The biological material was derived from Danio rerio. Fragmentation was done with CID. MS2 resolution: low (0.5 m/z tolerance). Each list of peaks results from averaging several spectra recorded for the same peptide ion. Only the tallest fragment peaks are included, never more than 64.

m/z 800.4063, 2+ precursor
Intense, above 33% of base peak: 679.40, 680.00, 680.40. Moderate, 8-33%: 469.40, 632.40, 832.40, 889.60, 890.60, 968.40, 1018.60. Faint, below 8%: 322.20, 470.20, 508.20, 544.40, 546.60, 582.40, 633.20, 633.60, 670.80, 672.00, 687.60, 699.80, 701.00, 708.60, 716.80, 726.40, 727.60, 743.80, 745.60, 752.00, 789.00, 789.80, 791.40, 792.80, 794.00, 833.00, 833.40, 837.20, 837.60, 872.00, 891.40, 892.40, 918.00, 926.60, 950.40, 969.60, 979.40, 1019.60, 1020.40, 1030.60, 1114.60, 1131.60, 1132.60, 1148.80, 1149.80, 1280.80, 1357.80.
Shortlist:
1) IEPLEEGSIYFFR | 99%
Elemental formula: C76H110N16O22
Calculated monoisotopic mass: 1598.7981 Da
Assignments: 469.40 y3 | 632.40 y4 | 745.60 y5 | 832.40 y6 | 889.60 y7 | 1018.60 y8 | 1357.80 y11 | 679.40 y11++ | 582.40 b5 | 968.40 b9 | 1131.60 b10 | 837.60 b8-H2O | 969.60 b9 iso1 | 1019.60 y8 iso1 | 1132.60 b10 iso1